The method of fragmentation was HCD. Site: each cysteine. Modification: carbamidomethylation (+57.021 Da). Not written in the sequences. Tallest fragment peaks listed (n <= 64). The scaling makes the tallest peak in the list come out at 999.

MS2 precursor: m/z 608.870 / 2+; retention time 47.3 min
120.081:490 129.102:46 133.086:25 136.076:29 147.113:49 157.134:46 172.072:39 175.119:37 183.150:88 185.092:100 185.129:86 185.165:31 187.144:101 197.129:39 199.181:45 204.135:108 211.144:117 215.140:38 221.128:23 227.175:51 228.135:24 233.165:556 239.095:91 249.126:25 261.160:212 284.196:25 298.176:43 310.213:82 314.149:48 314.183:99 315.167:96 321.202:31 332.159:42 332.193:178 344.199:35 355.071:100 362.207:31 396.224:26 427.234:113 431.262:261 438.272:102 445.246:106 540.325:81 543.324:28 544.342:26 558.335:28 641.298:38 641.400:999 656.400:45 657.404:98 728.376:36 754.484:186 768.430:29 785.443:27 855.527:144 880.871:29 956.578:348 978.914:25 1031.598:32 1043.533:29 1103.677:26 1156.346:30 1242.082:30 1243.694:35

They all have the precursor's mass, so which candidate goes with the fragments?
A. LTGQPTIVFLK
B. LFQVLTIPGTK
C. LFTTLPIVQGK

It's C: LFTTLPIVQGK.

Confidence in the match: 0.99
Ion assignments: immonium F at 120.08; y1-H2O at 129.10; y1 at 147.11; internal LP-CO at 183.15; internal TL-CO at 187.14; internal TL-H2O at 197.13; y2 at 204.14; internal LP at 211.14; internal TL at 215.14; internal FT-CO at 221.13; internal VQ at 228.14; a2 at 233.17; internal FT at 249.13; b2 at 261.16; internal PIV at 310.21; y3-H2O at 314.18; y3-NH3 at 315.17; y6 2+ at 321.20; y3 at 332.19; b3-H2O at 344.20; b3 at 362.21; y4 at 431.26; internal PIVQ at 438.27; b4-H2O at 445.25; y10-H2O 2+ at 543.32; y5 at 544.34; b5-H2O at 558.34; y6 at 641.40; y7 at 754.48; y8 at 855.53; y9 at 956.58